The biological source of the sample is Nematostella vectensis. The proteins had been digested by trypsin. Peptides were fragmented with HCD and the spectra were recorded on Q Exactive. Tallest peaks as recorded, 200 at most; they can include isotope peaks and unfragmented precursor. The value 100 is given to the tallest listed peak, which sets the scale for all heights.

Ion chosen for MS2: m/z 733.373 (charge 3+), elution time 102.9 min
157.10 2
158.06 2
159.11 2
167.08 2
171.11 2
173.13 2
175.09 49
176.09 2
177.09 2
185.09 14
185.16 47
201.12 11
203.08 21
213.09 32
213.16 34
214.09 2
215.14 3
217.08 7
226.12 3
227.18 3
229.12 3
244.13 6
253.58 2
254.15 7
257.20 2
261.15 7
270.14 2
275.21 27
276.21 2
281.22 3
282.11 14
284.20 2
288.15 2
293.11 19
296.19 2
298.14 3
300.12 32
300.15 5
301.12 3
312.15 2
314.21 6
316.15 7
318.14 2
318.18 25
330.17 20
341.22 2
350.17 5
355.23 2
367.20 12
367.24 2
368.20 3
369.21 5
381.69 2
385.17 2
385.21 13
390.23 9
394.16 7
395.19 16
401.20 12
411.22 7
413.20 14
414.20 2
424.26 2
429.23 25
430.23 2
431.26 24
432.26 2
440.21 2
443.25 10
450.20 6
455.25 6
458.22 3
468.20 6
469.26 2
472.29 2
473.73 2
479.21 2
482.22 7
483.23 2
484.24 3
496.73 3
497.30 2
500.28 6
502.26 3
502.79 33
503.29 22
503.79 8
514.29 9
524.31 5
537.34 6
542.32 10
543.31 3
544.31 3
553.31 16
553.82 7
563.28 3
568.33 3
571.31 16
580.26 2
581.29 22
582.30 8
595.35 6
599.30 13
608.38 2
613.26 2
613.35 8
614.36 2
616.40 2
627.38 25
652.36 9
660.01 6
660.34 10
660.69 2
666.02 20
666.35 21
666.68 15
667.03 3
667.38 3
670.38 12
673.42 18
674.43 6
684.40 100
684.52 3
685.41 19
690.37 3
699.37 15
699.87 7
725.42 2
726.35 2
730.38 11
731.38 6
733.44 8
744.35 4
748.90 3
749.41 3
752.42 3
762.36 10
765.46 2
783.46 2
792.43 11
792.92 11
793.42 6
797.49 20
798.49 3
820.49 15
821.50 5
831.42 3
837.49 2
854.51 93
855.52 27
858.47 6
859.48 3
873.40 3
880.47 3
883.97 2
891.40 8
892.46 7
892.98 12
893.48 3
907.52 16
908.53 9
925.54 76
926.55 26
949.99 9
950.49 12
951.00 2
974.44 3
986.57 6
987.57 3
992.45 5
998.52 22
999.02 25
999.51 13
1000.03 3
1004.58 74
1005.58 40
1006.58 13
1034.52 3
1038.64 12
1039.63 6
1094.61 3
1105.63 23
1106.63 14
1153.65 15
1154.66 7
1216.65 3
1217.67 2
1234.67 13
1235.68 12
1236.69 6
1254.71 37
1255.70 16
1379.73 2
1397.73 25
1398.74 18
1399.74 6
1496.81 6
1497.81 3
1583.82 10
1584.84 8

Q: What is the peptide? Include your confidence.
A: MAPDSISVYETPSFGLLDKK - 99%

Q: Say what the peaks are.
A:
ion	m/z
a2	175.09
a2 M+1	176.09
b2	203.08
y2-H2O	257.20
int(SIS-H2O)	270.14
y2	275.21
y2 M+1	276.21
int(PDS-H2O)	282.11
int(GLL)	284.20
int(SIS)	288.15
int(DSI-H2O)	298.14
int(PDS)	300.12
int(PDS) M+1	301.12
int(DSI)	316.15
int(SVY)	350.17
y3	390.23
int(YET)	394.16
int(PDSI)	413.20
int(PDSI) M+1	414.20
int(FGLL)	431.26
int(FGLL) M+1	432.26
int(SVYE)	479.21
int(PSFGL)	502.26
y9²⁺	502.79
y9²⁺ M+1	503.29
y9²⁺ M+2	503.79
y10²⁺	553.31
y10²⁺ M+1	553.82
int(PDSISV)	599.30
y5	616.40
y18³⁺	666.02
y18³⁺ M+1	666.35
y18³⁺ M+2	666.68
y6	673.42
y6 M+1	674.43
y12-H2O²⁺	690.37
y12²⁺	699.37
y12²⁺ M+1	699.87
y13²⁺	748.90
y13²⁺ M+1	749.41
y7	820.49
y16-NH3²⁺	883.97
y8	907.52
y8 M+1	908.53
y17²⁺	949.99
y17²⁺ M+1	950.49
y9-H2O	986.57
y9-H2O M+1	987.57
y18²⁺	998.52
y18²⁺ M+1	999.02
y18²⁺ M+2	999.51
y9	1004.58
y9 M+1	1005.58
y9 M+2	1006.58
y10	1105.63
y10 M+1	1106.63
y11-H2O	1216.65
y11	1234.67
y12-H2O	1379.73
y12	1397.73
y12 M+1	1398.74
y12 M+2	1399.74
y13	1496.81
y13 M+1	1497.81
y14	1583.82